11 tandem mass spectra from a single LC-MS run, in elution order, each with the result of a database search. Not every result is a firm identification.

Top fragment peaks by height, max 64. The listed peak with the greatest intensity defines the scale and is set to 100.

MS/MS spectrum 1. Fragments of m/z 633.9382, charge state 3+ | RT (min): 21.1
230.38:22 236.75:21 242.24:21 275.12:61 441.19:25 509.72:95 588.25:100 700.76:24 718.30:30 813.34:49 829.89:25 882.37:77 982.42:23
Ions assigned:
b2+: 275.12
b9++: 509.72
y17+++: 588.25
b14++: 718.30
y16++: 813.34
y9+: 882.37
Plausible peptides:
#1 HHEAQRGSN[+0.9840]GGSTDC[+57.0215]TGK (55%)
#2 other (45%)

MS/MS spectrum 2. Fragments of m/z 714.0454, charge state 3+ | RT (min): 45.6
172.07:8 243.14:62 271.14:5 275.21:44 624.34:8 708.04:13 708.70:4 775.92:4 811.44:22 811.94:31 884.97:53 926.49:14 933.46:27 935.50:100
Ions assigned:
b3+: 172.07
a4+: 243.14
b4+: 271.14
y2+: 275.21
p-H2O+++: 708.04
y13++: 775.92
y14++: 811.44
y15++: 884.97
y16-H2O++: 926.49
b18++: 933.46
y16++: 935.50
Plausible peptides:
#1 GGGVTFAARPQDHSQKLN[+0.9840]KK (85%)
#2 other (15%)
Mods: deamidation on N18
Order not fixed by the main ion series: A8-N18

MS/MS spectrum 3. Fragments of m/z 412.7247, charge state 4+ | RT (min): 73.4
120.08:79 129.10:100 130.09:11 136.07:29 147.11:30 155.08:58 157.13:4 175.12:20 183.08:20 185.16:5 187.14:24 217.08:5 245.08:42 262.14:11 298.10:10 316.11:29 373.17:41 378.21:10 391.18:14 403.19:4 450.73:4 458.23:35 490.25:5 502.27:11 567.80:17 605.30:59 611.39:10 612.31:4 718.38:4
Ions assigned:
y1-H2O+: 129.10
y1-NH3+: 130.09
imm. Y: 136.07
y1+: 147.11
y2+: 262.14
y3-H2O+: 373.17
b7++: 378.21
y3+: 391.18
y4+: 490.25
Plausible peptides:
#1 KIYVGHGITTSVEDK at M+1 (90%)
Mods: none
Order not fixed by the main ion series: K1-G7, I8-S11

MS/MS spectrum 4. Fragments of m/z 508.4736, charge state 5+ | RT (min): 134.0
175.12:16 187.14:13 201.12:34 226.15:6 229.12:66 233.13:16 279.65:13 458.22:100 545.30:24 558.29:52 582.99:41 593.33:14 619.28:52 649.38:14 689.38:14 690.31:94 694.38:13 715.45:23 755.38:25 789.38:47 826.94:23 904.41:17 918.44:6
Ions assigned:
b2+: 226.15
y5++: 279.65
y5+: 558.29
b14++: 826.94
Plausible peptides:
#1 KPKPQASLWKPEDFVVEPQEGK at M+1 (45%)
#2 other (55%)

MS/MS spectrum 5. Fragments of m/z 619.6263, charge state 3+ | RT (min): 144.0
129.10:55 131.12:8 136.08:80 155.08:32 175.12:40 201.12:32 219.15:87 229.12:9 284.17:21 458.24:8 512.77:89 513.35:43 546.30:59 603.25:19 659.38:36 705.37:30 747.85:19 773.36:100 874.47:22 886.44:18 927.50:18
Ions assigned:
y1-H2O+: 129.10
imm. Y: 136.08
a2+: 219.15
y2+: 284.17
y12++: 747.85
y6+: 773.36
y7+: 886.44
Plausible peptides:
#1 VFDPGYYQLPNYDHK at M+1 (90%)
Mods: none
Order not fixed by the main ion series: V1-D3, P4-Q8, P10-D13, H14-K15

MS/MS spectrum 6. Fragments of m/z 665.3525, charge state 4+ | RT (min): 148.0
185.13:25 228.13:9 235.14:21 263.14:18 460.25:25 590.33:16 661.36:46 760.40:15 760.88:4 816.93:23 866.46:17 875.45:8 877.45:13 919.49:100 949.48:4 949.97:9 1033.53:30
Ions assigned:
y5+: 590.33
y6+: 661.36
y8+: 875.45
b16++: 949.48
Plausible peptides:
#1 FGEDRANIWKPVLQQDVATQSVR at M+1 (45%)
#2 FGEDRANIWKPVLEQNVATQSVR at M+1 (10%)
#3 other (45%)
The fragments do not clearly separate these candidates.

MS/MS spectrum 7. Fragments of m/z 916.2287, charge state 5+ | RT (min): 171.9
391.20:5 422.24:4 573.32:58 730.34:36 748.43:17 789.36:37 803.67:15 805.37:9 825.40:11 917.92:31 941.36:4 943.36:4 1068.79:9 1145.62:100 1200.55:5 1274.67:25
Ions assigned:
b3+: 391.20
y3+: 422.24
y10++: 573.32
y6+: 748.43
b7+: 805.37
y10+: 1145.62
y11+: 1274.67
Plausible peptides:
#1 YNLEAVDPHGQPFNPEHHQAM[+15.9949]AMQENAEVEPNSVLNVFQK at M+2 (20%)
#2 YNLEAVDPHGQPFNPEHHQAMAM[+15.9949]QENAEVEPNSVLNVFQK at M+2 (20%)
#3 YNLEVVDPHGEPFNPEHHQAMAM[+15.9949]QESAEVEPNSVLNVFQK (15%)
#4 other (45%)

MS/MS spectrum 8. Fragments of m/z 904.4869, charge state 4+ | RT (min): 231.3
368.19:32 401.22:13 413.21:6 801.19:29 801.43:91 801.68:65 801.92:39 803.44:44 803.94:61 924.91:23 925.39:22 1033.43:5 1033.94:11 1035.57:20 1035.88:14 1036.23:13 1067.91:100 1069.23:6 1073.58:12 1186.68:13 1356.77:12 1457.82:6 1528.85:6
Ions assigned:
b5+: 413.21
y30+++: 1035.57
y31+++: 1067.91
y10+: 1073.58
y11+: 1186.68
y13+: 1356.77
y14+: 1457.82
y15+: 1528.85
Plausible peptides:
#1 AVAGNPPGVAQIKGPDIQDWAATGLLDADVLKDVAK at M+1 (45%)
#2 AVAGNPPGVAQIKGPDIQDWAATGLLDGDVLKEVAK at M+1 (15%)
#3 other (40%)
The fragments do not clearly separate these candidates.

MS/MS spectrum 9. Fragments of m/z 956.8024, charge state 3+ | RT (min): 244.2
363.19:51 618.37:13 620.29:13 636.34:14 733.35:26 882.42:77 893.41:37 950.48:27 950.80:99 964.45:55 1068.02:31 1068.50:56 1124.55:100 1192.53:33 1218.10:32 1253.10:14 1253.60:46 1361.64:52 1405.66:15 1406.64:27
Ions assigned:
y3+: 363.19
y5+: 620.29
b14++: 882.42
p-H2O+++: 950.48
p-NH3+++: 950.80
b17++: 1068.02
y17-NH3++: 1068.50
b18++: 1124.55
b20++: 1253.10
y20-H2O++: 1253.60
Plausible peptides:
#1 LTEEIERLEREYSDLEEIWASEK at M+1 (60%)
#2 other (40%)

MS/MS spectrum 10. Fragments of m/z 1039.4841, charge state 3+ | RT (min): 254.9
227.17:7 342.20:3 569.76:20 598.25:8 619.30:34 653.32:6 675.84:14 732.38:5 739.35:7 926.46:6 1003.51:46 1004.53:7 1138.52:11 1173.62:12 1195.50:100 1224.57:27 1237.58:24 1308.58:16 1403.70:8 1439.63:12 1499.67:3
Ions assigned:
internal IL: 227.17
internal ILD: 342.20
b10++: 569.76
y10++: 598.25
b11++: 619.30
b6+: 653.32
b12++: 675.84
b13++: 732.38
y6+: 739.35
b10+: 1138.52
y10+: 1195.50
b11+: 1237.58
y11+: 1308.58
y12+: 1439.63
Plausible peptides:
#1 HALETTPC[+57.0215]DLVILDVMLPDEDGFSLC[+57.0215]R (90%)
Mods: carbamidomethylation on C8 and carbamidomethylation on C26
Order not fixed by the main ion series: H1-T6, P7-L10, D14-V15, P18-D21, G22-R27

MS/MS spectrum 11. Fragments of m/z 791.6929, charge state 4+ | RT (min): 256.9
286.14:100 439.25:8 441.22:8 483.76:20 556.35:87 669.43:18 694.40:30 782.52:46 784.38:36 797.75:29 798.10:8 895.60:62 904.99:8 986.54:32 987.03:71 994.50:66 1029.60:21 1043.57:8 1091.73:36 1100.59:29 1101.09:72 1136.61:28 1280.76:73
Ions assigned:
b8++: 441.22
y6+: 556.35
y7+: 669.43
y8+: 782.52
b7+: 784.38
y9+: 895.60
b9+: 994.50
y11+: 1091.73
Plausible peptides:
#1 MAAERPQPIPVFAEMSSINPVIILPGALAK at M+3 (85%)
#2 MAAERPQPIPVFAEMSSIN[+0.9840]PVIILPGALAK at M+2 (5%)
Either deamidation, or the instrument picked a heavier isotope.
Mods: none
Order not fixed by the main ion series: M1-Q7, P10-N19, P20-V21, P25-K30

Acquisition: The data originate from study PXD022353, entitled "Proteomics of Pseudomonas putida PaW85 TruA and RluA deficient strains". Sample from Pseudomonas putida KT2440. Sample details: strain: PaW85 (KT2440 isogenic); material: whole cells; genotype: rluA deletion; medium: M9 glucose + casamino acids; time: mid-log phase. Proteolysis was carried out with trypsin. The mass spectrometer was LTQ Orbitrap XL.